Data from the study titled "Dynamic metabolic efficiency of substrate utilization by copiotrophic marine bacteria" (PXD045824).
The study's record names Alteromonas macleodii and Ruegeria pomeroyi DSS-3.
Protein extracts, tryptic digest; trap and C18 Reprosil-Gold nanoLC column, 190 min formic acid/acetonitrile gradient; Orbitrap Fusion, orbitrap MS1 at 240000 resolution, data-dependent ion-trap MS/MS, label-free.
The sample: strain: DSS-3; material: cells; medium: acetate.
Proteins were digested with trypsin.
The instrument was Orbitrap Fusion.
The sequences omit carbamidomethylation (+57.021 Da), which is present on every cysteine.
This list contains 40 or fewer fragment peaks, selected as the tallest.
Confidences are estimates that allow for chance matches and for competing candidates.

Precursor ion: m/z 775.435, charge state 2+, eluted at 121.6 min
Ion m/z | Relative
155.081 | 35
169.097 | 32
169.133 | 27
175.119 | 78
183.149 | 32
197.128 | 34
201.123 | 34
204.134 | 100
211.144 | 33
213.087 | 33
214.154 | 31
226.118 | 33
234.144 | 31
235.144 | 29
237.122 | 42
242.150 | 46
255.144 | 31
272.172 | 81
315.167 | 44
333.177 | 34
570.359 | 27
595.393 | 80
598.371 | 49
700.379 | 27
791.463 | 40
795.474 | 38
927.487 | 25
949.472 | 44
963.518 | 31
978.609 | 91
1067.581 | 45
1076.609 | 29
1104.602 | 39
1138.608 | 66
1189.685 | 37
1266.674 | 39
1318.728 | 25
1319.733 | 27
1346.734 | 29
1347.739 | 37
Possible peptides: {"LGIQAFEPILIEGK plus a sodium ion in place of a proton (+21.982 Da), site not determined": "40%"}
Ion assignments: [(204.134, "y2"), (333.177, "y3"), (1067.581, "y9"), (1138.608, "y10"), (1266.674, "y11"), (1104.602, "b10"), (1346.734, "b12"), (315.167, "y3-18"), (1076.609, "a10"), (1347.739, "b12 13C")]